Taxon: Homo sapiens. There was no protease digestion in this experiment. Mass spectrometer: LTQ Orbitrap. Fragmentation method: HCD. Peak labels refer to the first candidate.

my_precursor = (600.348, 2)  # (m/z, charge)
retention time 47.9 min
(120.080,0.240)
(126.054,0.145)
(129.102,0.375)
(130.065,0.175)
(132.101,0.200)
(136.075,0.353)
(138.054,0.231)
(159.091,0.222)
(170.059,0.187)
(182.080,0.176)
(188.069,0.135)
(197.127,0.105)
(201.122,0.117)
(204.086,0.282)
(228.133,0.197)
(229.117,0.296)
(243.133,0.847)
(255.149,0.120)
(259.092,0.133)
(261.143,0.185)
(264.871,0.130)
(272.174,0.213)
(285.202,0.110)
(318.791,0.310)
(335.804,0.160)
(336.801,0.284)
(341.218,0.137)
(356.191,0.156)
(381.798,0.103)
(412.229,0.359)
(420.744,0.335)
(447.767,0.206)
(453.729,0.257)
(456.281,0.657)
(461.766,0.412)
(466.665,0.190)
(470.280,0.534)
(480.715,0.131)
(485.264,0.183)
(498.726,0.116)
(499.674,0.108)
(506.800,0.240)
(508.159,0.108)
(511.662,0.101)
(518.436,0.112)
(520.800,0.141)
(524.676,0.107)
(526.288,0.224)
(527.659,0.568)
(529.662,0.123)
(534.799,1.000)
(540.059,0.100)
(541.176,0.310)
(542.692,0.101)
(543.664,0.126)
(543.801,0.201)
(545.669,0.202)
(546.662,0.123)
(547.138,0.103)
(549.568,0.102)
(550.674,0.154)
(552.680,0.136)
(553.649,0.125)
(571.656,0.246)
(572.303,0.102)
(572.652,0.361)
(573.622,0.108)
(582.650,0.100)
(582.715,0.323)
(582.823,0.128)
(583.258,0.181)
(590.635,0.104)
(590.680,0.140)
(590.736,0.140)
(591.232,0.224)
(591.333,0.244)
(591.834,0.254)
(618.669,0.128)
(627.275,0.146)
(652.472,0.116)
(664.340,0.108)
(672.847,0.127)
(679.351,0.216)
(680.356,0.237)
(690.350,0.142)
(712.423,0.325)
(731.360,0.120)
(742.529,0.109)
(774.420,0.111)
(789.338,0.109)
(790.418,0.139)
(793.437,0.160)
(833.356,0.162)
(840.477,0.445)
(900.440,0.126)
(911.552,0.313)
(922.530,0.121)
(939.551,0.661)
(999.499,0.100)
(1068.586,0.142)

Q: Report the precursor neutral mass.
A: A neutral mass of 1198.681 Da follows from (m/z − 1.00728) × 2.

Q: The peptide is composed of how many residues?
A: The peptide is 9 residues long.

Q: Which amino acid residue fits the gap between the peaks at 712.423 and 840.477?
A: Observed 128.054, residue mass 128.059, matched to glutamine (Q).

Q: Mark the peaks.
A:
132.10,y1
159.09,W immonium
243.13,y2-H2O
261.14,y2
285.20,b2
356.19,int QQV
412.23,b6-NH3 2+
420.74,b6 2+
461.77,b7-NH3 2+
470.28,b7 2+
526.29,b8-NH3 2+
534.80,b8 2+
591.33,parent-H2O 2+
591.83,parent-NH3 2+
712.42,b5
840.48,b6
911.55,a7
922.53,b7-NH3
939.55,b7
1068.59,b8

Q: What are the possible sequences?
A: KRLWQQVEL (confident)

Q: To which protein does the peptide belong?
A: Protein Daple (CCDC88C, Q9P219), residues 842 to 850.

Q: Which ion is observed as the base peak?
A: Peak at m/z 534.799, assigned b8 2+: the first 8 residues (KRLWQQVE), charge 2+.

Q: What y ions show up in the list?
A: y1 and y2.

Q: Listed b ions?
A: b2, b5, b6, b7 and b8.